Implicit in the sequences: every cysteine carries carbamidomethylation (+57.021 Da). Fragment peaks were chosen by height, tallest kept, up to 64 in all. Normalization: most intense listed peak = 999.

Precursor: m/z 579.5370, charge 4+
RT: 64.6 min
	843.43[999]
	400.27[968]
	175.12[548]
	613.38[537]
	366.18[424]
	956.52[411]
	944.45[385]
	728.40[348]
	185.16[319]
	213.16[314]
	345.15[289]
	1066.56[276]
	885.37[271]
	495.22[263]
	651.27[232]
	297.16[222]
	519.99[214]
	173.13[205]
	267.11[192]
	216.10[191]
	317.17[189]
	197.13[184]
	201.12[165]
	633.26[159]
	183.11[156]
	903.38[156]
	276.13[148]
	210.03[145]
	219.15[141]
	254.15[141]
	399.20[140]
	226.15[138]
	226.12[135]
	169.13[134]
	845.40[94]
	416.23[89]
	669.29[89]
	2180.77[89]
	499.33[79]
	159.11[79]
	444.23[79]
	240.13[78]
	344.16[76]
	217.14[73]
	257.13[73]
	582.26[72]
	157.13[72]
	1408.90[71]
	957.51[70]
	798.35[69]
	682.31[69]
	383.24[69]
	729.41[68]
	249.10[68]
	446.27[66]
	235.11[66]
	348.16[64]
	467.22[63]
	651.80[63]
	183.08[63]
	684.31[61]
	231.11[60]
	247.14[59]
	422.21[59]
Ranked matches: {"DLHESSFSLSGAQIDDNVPKR": "99%"}
Formula: C98H155N29O36
Theoretical neutral mass: 2314.1190 Da
Precursor mass error: -0.0 ppm
Matched intensity: 61%
Bond coverage: 12 of 20
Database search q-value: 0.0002
Order taken from the database: D1-H3, F7-S8, L9-Q13, P19-K20
Assignments:
  169.13 internal-VP-CO
  175.12 y1+
  197.13 internal-VP
  201.12 a2+
  216.10 internal-SGA
  226.15 internal-PK
  235.11 internal-SF
  249.10 internal-HE-H2O
  257.13 internal-GAQ
  267.11 internal-HE
  344.16 internal-SGAQ
  348.16 b3-H2O+
  366.18 b3+
  383.24 y3-NH3+
  400.27 y3+
  422.21 y7++
  467.22 a4+
  495.22 b4+
  499.33 y4+
  582.26 b5+
  613.38 y5+
  651.27 b6-H2O+
  669.29 b6+
  728.40 y6+
  798.35 b7-H2O+
  843.43 y7+
  885.37 b8-H2O+
  903.38 b8+
  956.52 y8+
  1066.56 y9-H2O+

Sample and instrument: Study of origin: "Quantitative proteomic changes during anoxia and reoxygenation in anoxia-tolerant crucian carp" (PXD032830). Experimental condition: organism: Carassius carassius. Cleaved with trypsin. Acquired on Q Exactive.